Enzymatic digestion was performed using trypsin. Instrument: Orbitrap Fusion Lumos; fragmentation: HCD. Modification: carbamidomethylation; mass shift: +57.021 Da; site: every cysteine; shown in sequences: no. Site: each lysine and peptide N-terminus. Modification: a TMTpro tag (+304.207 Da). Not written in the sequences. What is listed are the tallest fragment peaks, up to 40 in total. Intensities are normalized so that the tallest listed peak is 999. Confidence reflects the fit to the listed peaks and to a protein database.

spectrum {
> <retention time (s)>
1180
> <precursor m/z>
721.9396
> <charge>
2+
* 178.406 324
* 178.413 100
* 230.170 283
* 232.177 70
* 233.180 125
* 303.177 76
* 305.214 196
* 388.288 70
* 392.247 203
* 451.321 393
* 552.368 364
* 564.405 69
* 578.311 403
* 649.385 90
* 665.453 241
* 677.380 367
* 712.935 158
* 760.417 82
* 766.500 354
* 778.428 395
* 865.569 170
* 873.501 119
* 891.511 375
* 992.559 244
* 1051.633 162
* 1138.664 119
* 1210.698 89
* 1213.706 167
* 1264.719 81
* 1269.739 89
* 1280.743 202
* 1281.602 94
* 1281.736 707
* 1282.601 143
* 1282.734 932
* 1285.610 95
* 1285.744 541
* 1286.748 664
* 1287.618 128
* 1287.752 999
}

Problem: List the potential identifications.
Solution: SGEVTLTK
Confidence in the match: 0.99

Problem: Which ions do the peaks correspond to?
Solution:
y1 451.321
y2 552.368
y3 665.453
y4 766.500
y5 865.569
y7 1051.633
b1 392.247
b3 578.311
b4 677.380
b5 778.428
b6 891.511
b7 992.559
b5-H2O 760.417
b6-H2O 873.501
a4 649.385
prec-H2O++ 712.935
whole tag 305.214

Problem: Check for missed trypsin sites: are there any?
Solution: No, none.

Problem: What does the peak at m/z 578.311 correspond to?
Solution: The annotation at m/z 578.311 is b3, which stands for the first 3 residues (SGE), charge 1+.